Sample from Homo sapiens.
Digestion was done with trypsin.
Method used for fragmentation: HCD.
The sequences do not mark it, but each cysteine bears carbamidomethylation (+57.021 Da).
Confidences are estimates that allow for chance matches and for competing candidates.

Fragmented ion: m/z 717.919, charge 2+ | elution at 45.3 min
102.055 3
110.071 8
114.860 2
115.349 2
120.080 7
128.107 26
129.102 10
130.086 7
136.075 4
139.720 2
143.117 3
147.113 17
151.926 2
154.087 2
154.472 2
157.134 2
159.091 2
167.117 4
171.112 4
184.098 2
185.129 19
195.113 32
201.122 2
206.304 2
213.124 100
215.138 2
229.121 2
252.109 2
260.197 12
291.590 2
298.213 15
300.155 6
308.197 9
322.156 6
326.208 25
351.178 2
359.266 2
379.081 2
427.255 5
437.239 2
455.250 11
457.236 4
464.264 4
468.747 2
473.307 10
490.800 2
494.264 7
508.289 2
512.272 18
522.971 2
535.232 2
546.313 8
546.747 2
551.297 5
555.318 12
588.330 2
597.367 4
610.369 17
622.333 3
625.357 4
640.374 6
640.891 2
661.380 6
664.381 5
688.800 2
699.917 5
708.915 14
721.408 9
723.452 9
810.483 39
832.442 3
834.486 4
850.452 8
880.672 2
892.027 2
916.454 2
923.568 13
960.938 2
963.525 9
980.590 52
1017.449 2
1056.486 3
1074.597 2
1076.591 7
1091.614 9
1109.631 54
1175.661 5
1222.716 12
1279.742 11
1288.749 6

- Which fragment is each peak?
  147.113 → y1 +K
260.197 → y2 +L
359.266 → y3 +V
473.307 → y4 +N
610.369 → y5 +H
723.452 → y6 +L
810.483 → y7 +S
923.568 → y8 +L
980.590 → y9 +G
490.800 → y9++
1109.631 → y10 +E
555.318 → y10++
1222.716 → y11 +I
1279.742 → y12 +G
640.374 → y12++
213.124 → b2 +[+42.0106]-LG
326.208 → b3 +I
455.250 → b4 +E
512.272 → b5 +G
625.357 → b6 +L
588.330 → b11++
129.102 → y1-H2O
130.086 → y1-NH3
1091.614 → y10-H2O
546.313 → y10-H2O++
195.113 → b2-H2O
308.197 → b3-H2O
437.239 → b4-H2O
494.264 → b5-H2O
128.107 → a1
185.129 → a2
298.213 → a3
427.255 → a4
708.915 → p-H2O++
143.117 → internal-GI-CO
171.112 → internal-GI
201.122 → internal-LS
252.109 → internal-HN
300.155 → internal-GIE
351.178 → internal-HNV
464.264 → internal-LHNV
102.055 → immonium E
110.071 → immonium H

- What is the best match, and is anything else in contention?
  [+42.0106]-LGIEGLSLHNVLK [99%]